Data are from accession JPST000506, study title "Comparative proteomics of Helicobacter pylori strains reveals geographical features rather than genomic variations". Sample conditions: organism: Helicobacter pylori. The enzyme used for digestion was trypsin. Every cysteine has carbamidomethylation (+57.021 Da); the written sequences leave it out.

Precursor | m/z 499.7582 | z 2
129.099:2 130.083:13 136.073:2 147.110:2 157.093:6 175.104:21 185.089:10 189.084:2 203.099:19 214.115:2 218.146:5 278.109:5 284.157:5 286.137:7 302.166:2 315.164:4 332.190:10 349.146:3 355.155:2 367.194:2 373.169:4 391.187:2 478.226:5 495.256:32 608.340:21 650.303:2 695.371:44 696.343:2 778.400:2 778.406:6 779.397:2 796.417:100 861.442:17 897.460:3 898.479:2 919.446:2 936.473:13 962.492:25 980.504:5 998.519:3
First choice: TTTSIYNAK, 99%
Mods: none
Formula: C43H71N11O16
Monoisotopic mass: 997.5080 Da
Precursor mass error: -6.2 ppm
Bonds covered: 7 of 8
Order not shown by the fragments: A8-K9
Annotation:
mz,ion
218.15,y2
332.19,y3
495.26,y4
608.34,y5
695.37,y6
796.42,y7
897.46,y8
203.10,b2
391.19,b4
315.16,y3-NH3
478.23,y4-NH3
778.41,y7-H2O
779.40,y7-NH3
185.09,b2-H2O
286.14,b3-H2O
373.17,b4-H2O
175.10,a2
998.52,prec
136.07,Imm-Y